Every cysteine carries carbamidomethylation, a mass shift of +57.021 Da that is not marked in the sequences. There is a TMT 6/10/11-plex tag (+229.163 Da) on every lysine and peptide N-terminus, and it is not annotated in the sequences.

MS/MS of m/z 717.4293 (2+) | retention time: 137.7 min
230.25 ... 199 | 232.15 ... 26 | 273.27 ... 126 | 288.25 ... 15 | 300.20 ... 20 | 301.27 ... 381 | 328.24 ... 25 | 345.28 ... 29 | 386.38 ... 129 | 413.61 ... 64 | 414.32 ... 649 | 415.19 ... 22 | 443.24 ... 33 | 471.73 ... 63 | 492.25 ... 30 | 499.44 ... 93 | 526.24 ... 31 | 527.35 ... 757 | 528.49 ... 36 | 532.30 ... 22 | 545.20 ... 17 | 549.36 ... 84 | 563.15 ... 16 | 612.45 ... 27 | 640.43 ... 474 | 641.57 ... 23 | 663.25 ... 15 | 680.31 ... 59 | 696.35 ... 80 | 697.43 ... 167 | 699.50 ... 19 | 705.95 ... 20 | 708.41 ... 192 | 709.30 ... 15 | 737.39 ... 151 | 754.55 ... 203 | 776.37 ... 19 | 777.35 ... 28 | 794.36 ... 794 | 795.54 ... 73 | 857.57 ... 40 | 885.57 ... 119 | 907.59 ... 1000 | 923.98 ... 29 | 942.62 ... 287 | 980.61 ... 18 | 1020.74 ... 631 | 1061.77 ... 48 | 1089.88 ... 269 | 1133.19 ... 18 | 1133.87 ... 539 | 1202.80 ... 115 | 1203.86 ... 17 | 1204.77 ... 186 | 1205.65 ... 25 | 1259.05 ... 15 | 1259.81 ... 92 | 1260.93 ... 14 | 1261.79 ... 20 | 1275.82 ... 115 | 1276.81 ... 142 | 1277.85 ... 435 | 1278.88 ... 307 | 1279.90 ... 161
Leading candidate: ALILGGMGFIGR
Est. probability: 0.99
Elemental formula: C63[13C]4H113N16[15N]O15S | Precursor mass error: +0.9 ppm | Matched intensity: 79% | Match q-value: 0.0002 | Protein match: NAD-dependent epimerase/dehydratase family protein (PAPYR_2414, A0ABQ8USP5) | Neutral mass: 1432.844 Da
Matched peaks:
232.15,y2
273.27,a1
301.27,b1
328.24,y3-NH3
345.28,y3
386.38,a2
414.32,b2
415.19,b2 iso1
492.25,y4
499.44,a3
527.35,b3
528.49,b3 iso1
532.30,y5-NH3
549.36,y5
612.45,a4
640.43,b4
641.57,b4 iso1
680.31,y6
697.43,b5
708.41,p-H2O^2
737.39,y7
754.55,b6
777.35,y8-NH3
794.36,y8
795.54,y8 iso1
857.57,a7
885.57,b7
907.59,y9
942.62,b8
1020.74,y10
1061.77,a9
1089.88,b9
1133.87,y11
1202.80,b10
1203.86,b10 iso1
1259.81,b11
1260.93,b11 iso1

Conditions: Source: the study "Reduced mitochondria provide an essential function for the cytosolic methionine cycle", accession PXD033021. The sample material stems from Paratrimastix pyriformis. Conditions of this sample: material: cells; tmt channels: differential centrifugation subcellular fractions (LOPIT). Digested with trypsin. Fragmentation: CID; instrument: Orbitrap Fusion. Expect fragment mass errors of up to 0.5 m/z.